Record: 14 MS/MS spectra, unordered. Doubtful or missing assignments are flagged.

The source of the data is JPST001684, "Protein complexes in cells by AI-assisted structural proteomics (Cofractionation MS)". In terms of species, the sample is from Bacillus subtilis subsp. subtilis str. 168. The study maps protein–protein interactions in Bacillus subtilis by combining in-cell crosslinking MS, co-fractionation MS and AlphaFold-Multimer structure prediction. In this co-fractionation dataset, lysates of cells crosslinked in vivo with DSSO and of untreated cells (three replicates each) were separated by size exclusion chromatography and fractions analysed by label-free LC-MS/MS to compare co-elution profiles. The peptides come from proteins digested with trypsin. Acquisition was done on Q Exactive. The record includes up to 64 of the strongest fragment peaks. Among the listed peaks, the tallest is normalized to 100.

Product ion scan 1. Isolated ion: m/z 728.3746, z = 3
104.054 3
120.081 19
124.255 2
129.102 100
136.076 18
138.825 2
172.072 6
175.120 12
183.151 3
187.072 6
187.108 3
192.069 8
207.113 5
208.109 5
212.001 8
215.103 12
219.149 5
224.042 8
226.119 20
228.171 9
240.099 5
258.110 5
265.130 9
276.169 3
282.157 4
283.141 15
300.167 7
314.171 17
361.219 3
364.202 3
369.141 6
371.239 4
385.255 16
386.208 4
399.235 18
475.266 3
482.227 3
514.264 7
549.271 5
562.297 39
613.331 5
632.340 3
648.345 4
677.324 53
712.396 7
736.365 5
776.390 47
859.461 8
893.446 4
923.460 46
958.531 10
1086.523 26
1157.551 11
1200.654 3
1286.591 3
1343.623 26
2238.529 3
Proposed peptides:
1. GNKVDVVKGEAYFVDSNSVR [very high]
Modified residues: none
Annotated peaks: 175.120 y(1)+ +R | 361.219 y(3)+ +SV | 475.266 y(4)+ +N | 562.297 y(5)+ +S | 677.324 y(6)+ +D | 776.390 y(7)+ +V | 923.460 y(8)+ +F | 1086.523 y(9)+ +Y | 1157.551 y(10)+ +A | 1286.591 y(11)+ +E | 1343.623 y(12)+ +G | 736.365 y(13)++ +K | 172.072 b(2)+ +GN | 300.167 b(3)+ +K | 399.235 b(4)+ +V | 514.264 b(5)+ +D | 613.331 b(6)+ +V | 712.396 b(7)+ +V | 282.157 b(3)-H2O+ | 283.141 b(3)-NH3+ | 371.239 a(4)+ | 187.072 internal GE | 187.108 internal SV | 215.103 internal VD | 228.171 internal KV | 240.099 internal GEA-H2O | 258.110 internal GEA | 314.171 internal VDV | 120.081 imm F | 136.076 imm Y

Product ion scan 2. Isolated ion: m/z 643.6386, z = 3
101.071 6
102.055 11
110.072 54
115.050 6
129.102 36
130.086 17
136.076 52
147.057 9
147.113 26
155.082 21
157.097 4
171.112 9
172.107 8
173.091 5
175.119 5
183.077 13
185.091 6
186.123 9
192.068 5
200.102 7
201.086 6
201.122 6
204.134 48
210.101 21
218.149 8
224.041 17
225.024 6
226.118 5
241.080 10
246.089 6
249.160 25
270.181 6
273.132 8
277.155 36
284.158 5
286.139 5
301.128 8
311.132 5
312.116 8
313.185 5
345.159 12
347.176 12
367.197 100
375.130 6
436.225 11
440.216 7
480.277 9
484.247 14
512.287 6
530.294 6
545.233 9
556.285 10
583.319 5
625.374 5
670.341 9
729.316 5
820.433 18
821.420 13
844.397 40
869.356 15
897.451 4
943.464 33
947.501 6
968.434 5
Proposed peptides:
1. QAEESGLDGVVC[+71.0371]SVHEAK [high]
Annotated peaks: 147.113 y(1)+ +K | 218.149 y(2)+ +A | 484.247 y(4)+ +HE | 583.319 y(5)+ +V | 670.341 y(6)+ +S | 844.397 y(7)+ +C[+71.0371] | 943.464 y(8)+ +V | 200.102 b(2)+ +QA | 129.102 y(1)-H2O+ | 130.086 y(1)-NH3+ | 201.122 y(2)-NH3+ | 183.077 b(2)-NH3+ | 311.132 b(3)-H2O+ | 312.116 b(3)-NH3+ | 869.356 b(9)-H2O+ | 968.434 b(10)-H2O+ | 101.071 a(1)+ | 172.107 a(2)+ | 286.139 internal GLD | 102.055 imm E | 110.072 imm H

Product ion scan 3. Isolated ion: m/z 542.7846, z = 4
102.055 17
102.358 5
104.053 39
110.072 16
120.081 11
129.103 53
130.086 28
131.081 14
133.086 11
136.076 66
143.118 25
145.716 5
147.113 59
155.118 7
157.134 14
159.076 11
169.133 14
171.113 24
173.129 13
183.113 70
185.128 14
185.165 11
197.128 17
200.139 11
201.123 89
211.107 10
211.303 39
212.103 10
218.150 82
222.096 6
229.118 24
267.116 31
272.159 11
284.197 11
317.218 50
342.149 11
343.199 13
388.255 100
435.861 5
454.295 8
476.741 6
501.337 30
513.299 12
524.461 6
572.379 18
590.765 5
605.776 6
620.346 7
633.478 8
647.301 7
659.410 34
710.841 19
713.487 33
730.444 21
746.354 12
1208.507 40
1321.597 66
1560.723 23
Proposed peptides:
1. EVMYQTAHHELVASALAVAK [high]
Modified residues: none
Annotated peaks: 147.113 y(1)+ +K | 218.150 y(2)+ +A | 317.218 y(3)+ +V | 388.255 y(4)+ +A | 501.337 y(5)+ +L | 572.379 y(6)+ +A | 659.410 y(7)+ +S | 730.444 y(8)+ +A | 229.118 b(2)+ +EV | 129.103 y(1)-H2O+ | 130.086 y(1)-NH3+ | 200.139 y(2)-H2O+ | 211.107 b(2)-H2O+ | 342.149 b(3)-H2O+ | 1208.507 b(10)-H2O+ | 1321.597 b(11)-H2O+ | 710.841 b(12)-H2O++ | 746.354 b(13)-H2O++ | 102.055 a(1)+ | 201.123 a(2)+ | 131.081 internal AS-CO | 143.118 internal VA-CO | 157.134 internal AL-CO | 159.076 internal AS | 171.113 internal VA | 185.128 internal AL | 272.159 internal SAL | 284.197 internal LVA | 343.199 internal ASAL | 104.053 imm M | 110.072 imm H | 136.076 imm Y

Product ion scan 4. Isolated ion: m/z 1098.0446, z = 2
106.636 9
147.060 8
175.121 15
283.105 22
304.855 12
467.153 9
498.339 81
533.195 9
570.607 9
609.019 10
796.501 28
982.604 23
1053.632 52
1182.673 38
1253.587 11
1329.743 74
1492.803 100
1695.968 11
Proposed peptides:
1. ENGC[+71.0371]DIYFEASVAGGIPILR [high]
Annotated peaks: 175.121 y(1)+ +R | 498.339 y(4)+ +PIL | 796.501 y(8)+ | 982.604 y(10)+ +SV | 1053.632 y(11)+ +A | 1182.673 y(12)+ +E | 1329.743 y(13)+ +F | 1492.803 y(14)+ +Y | 283.105 b(3)-H2O+

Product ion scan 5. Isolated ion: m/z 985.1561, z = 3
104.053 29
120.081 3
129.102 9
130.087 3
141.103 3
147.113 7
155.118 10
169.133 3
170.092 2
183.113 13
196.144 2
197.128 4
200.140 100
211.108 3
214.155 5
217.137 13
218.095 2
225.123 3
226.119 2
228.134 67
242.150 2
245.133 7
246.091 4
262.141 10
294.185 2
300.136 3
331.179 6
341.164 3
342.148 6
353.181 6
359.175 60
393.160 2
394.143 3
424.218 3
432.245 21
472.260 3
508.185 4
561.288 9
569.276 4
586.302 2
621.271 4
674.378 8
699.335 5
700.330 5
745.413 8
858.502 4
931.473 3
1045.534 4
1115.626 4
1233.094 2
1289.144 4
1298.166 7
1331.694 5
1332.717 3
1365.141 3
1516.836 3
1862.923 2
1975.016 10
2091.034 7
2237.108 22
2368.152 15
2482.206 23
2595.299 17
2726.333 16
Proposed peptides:
1. NLMLNMFDIDTEGKTDKEIALEGIDK [very high]
Modified residues: none
Annotated peaks: 147.113 y(1)+ +K | 262.141 y(2)+ +D | 432.245 y(4)+ +GI | 561.288 y(5)+ +E | 674.378 y(6)+ +L | 745.413 y(7)+ +A | 858.502 y(8)+ +I | 1115.626 y(10)+ +KE | 1331.694 y(12)+ +TD | 1516.836 y(14)+ +GK | 931.473 y(17)++ +DTE | 1975.016 y(18)+ +I | 1045.534 y(19)++ +D | 2237.108 y(20)+ +F | 2368.152 y(21)+ +M | 2482.206 y(22)+ +N | 2595.299 y(23)+ +L | 1298.166 y(23)++ | 2726.333 y(24)+ +M | 228.134 b(2)+ +NL | 359.175 b(3)+ +M | 472.260 b(4)+ +L | 586.302 b(5)+ +N | 129.102 y(1)-H2O+ | 130.087 y(1)-NH3+ | 1233.094 y(22)-NH3++ | 1289.144 y(23)-H2O++ | 211.108 b(2)-NH3+ | 341.164 b(3)-H2O+ | 342.148 b(3)-NH3+ | 569.276 b(5)-NH3+ | 699.335 b(6)-H2O+ | 200.140 a(2)+ | 331.179 a(3)+ | 217.137 internal LM-CO | 218.095 internal NM-CO | 245.133 internal LM | 246.091 internal NM | 393.160 internal NMF | 394.143 internal MFD | 508.185 internal NMFD | 104.053 imm M | 120.081 imm F

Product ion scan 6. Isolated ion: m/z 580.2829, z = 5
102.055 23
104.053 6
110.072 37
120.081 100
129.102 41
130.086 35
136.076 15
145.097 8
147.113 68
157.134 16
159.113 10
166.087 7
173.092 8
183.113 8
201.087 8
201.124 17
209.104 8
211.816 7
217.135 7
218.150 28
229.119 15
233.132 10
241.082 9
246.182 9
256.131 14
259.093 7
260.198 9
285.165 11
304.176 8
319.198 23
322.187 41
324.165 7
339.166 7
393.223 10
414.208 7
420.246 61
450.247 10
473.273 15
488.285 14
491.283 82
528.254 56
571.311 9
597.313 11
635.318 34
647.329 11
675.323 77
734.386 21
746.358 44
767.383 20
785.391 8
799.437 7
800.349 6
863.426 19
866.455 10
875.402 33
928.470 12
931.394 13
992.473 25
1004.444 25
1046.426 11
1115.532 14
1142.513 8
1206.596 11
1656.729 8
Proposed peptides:
1. AIHAGFTSVM(+15.99)IDASHHPFEENVATTAK [high]
Modified residues: oxidation on M10
Annotated peaks: 147.113 y(1)+ +K | 218.150 y(2)+ +A | 319.198 y(3)+ +T | 420.246 y(4)+ +T | 491.283 y(5)+ +A | 1206.596 y(11)+ | 322.187 b(3)+ +AIH | 393.223 b(4)+ +A | 450.247 b(5)+ +G | 597.313 b(6)+ +F | 785.391 b(8)+ +TS | 129.102 y(1)-H2O+ | 130.086 y(1)-NH3+ | 201.124 y(2)-NH3+ | 473.273 y(5)-H2O+ | 304.176 b(3)-H2O+ | 767.383 b(8)-H2O+ | 866.455 b(9)-H2O+ | 157.134 a(2)+ | 145.097 internal AT-CO | 173.092 internal AT | 209.104 internal HA | 229.119 internal ID | 241.082 internal EE-H2O | 259.093 internal EE | 102.055 imm E | 104.053 imm M | 110.072 imm H | 120.081 imm F

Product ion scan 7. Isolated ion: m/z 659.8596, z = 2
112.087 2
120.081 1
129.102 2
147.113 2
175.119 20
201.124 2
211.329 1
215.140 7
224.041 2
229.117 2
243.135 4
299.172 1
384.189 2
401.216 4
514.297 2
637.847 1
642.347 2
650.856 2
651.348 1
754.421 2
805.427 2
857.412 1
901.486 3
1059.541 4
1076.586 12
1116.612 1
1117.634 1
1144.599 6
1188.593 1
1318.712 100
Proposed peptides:
1. LEGTFTRLPER [high]
Modified residues: none
Annotated peaks: 175.119 y(1)+ +R | 401.216 y(3)+ +PE | 514.297 y(4)+ +L | 1076.586 y(9)+ | 243.135 b(2)+ +LE | 805.427 b(7)+ | 1144.599 b(10)+ +LPE | 384.189 y(3)-NH3+ | 754.421 y(6)-NH3+ | 1059.541 y(9)-NH3+ | 1188.593 y(10)-NH3+ | 901.486 b(8)-NH3+ | 215.140 a(2)+ | 1116.612 a(10)+ | 650.856 precursor-H2O++ | 651.348 precursor-NH3++ | 1318.712 precursor+ | 112.087 imm R-NH3 | 120.081 imm F

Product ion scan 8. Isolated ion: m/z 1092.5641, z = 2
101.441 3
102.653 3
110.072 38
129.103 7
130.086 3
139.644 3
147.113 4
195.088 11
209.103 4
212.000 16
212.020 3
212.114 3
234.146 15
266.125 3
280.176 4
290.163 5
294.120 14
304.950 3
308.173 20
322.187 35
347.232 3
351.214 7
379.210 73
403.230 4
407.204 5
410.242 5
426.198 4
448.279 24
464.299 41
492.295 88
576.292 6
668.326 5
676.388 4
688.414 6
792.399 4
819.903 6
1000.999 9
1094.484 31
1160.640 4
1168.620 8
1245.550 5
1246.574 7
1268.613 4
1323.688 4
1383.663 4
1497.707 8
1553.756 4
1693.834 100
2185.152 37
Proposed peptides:
1. IAHGLPVGGDLEYADEVTLSK [high]
Modified residues: none
Annotated peaks: 147.113 y(1)+ +K | 234.146 y(2)+ +S | 347.232 y(3)+ +L | 448.279 y(4)+ +T | 676.388 y(6)+ +EV | 322.187 b(3)+ +IAH | 379.210 b(4)+ +G | 492.295 b(5)+ +L | 688.414 b(7)+ +PV | 129.103 y(1)-H2O+ | 130.086 y(1)-NH3+ | 351.214 a(4)+ | 464.299 a(5)+ | 195.088 internal HG | 209.103 internal AH | 266.125 internal AHG | 308.173 internal HGL | 426.198 internal PVGGD | 110.072 imm H

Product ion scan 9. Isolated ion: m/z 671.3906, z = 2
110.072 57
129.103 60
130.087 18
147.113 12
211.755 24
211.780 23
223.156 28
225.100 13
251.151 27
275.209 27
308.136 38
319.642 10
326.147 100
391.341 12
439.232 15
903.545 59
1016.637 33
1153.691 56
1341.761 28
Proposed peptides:
1. TSHITIVVSEKK [high]
Modified residues: none
Annotated peaks: 147.113 y(1)+ +K | 275.209 y(2)+ +K | 903.545 y(8)+ | 1016.637 y(9)+ +I | 1153.691 y(10)+ +H | 326.147 b(3)+ +TSH | 439.232 b(4)+ +I | 129.103 y(1)-H2O+ | 130.087 y(1)-NH3+ | 308.136 b(3)-H2O+ | 223.156 internal HI-CO | 225.100 internal SH | 251.151 internal HI | 110.072 imm H

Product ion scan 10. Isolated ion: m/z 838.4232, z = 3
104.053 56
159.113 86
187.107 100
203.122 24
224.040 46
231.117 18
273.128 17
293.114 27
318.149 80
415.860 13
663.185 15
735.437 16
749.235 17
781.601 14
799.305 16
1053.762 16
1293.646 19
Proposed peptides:
1. SVMVYEMPALVGPHQGELLTEGR [low]
Annotated peaks: 1293.646 y(12)+ | 187.107 b(2)+ +SV | 318.149 b(3)+ +M | 159.113 a(2)+ | 203.122 internal VM-CO | 231.117 internal VM | 293.114 internal YE | 104.053 imm M

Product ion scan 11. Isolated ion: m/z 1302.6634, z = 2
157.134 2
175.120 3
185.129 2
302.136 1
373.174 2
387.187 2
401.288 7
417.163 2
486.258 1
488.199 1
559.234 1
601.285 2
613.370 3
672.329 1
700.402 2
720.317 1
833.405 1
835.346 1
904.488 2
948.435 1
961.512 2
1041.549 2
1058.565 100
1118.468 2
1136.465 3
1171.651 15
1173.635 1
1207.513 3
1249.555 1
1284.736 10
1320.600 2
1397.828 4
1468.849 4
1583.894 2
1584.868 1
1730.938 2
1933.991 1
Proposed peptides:
1. AISDVDASDFDALLIPGGFSPDLLR [very high]
Modified residues: none
Annotated peaks: 175.120 y(1)+ +R | 401.288 y(3)+ +LL | 613.370 y(5)+ +PD | 700.402 y(6)+ +S | 904.488 y(8)+ +GF | 961.512 y(9)+ +G | 1058.565 y(10)+ +P | 1171.651 y(11)+ +I | 1284.736 y(12)+ +L | 1397.828 y(13)+ +L | 1468.849 y(14)+ +A | 1583.894 y(15)+ +D | 1730.938 y(16)+ +F | 185.129 b(2)+ +AI | 387.187 b(4)+ +SD | 486.258 b(5)+ +V | 601.285 b(6)+ +D | 672.329 b(7)+ +A | 1136.465 b(11)+ | 1207.513 b(12)+ +A | 1320.600 b(13)+ +L | 1041.549 y(10)-NH3+ | 1118.468 b(11)-H2O+ | 157.134 a(2)+ | 302.136 internal SDV | 373.174 internal VDAS | 417.163 internal SDVD

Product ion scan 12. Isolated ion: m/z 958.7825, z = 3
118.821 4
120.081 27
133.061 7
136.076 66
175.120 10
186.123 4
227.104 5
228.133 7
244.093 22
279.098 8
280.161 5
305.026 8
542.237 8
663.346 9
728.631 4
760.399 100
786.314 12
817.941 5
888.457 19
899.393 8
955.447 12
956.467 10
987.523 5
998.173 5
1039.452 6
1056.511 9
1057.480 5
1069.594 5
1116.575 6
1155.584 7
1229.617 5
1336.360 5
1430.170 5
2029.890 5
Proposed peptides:
1. SPEEVEDIASFYDYLEVQPPEVYR [high]
Modified residues: none
Annotated peaks: 175.120 y(1)+ +R | 663.346 y(5)+ | 760.399 y(6)+ +P | 888.457 y(7)+ +Q | 987.523 y(8)+ +V | 1116.575 y(9)+ +E | 542.237 b(5)+ | 786.314 b(7)+ +ED | 899.393 b(8)+ +I | 1057.480 b(10)+ +AS | 1039.452 b(10)-H2O+ | 227.104 internal PE | 228.133 internal VQ | 279.098 internal YD | 120.081 imm F | 136.076 imm Y

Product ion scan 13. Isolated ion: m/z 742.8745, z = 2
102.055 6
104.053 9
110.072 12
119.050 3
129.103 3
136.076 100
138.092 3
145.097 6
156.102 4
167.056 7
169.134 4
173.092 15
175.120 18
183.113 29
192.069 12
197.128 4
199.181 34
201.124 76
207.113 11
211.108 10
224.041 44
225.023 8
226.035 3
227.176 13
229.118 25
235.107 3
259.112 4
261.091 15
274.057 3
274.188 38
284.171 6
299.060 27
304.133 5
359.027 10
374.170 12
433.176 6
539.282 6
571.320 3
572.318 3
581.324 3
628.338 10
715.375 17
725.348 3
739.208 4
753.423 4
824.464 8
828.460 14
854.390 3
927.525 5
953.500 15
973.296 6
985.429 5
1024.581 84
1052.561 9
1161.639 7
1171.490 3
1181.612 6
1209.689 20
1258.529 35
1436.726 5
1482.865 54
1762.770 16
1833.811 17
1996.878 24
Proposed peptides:
1. TAMEVEADIAGIHK [high]
Modified residues: none
Annotated peaks: 284.171 y(2)+ +HK | 753.423 y(7)+ | 824.464 y(8)+ +A | 953.500 y(9)+ +E | 1052.561 y(10)+ +V | 1181.612 y(11)+ +E | 173.092 b(2)+ +TA | 304.133 b(3)+ +M | 433.176 b(4)+ +E | 129.103 y(1)-H2O+ | 145.097 a(2)+ | 102.055 imm E | 104.053 imm M | 110.072 imm H

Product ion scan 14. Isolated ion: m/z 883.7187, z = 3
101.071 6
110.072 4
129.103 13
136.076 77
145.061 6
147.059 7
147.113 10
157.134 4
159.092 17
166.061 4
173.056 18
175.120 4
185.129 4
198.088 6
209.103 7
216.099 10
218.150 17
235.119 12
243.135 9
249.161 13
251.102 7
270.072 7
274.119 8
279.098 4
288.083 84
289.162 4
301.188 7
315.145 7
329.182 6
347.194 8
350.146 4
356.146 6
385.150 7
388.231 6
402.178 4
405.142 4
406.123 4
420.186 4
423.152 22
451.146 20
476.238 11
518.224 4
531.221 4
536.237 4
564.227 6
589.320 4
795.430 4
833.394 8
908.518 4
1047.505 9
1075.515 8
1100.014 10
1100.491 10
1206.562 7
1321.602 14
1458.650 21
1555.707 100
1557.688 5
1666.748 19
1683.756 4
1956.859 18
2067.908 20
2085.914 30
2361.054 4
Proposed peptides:
1. DGDYIESWQPHDMTEQQIEEAK [very high]
Modified residues: none
Annotated peaks: 147.113 y(1)+ +K | 218.150 y(2)+ +A | 347.194 y(3)+ +E | 476.238 y(4)+ +E | 589.320 y(5)+ +I | 1075.515 y(9)+ | 1206.562 y(10)+ +M | 1321.602 y(11)+ +D | 1458.650 y(12)+ +H | 1555.707 y(13)+ +P | 1683.756 y(14)+ +Q | 1956.859 y(16)+ +SW | 2085.914 y(17)+ +E | 1100.014 y(18)++ +I | 173.056 b(2)+ +DG | 288.083 b(3)+ +D | 451.146 b(4)+ +Y | 564.227 b(5)+ +I | 129.103 y(1)-H2O+ | 329.182 y(3)-H2O+ | 1666.748 y(14)-NH3+ | 833.394 y(14)-H2O++ | 2067.908 y(17)-H2O+ | 270.072 b(3)-H2O+ | 145.061 a(2)+ | 423.152 a(4)+ | 536.237 a(5)+ | 235.119 internal PH | 243.135 internal IE | 251.102 internal DY-CO | 274.119 internal SW | 279.098 internal DY | 315.145 internal WQ | 350.146 internal PHD | 402.178 internal SWQ | 531.221 internal ESWQ | 101.071 imm Q | 110.072 imm H | 136.076 imm Y | 159.092 imm W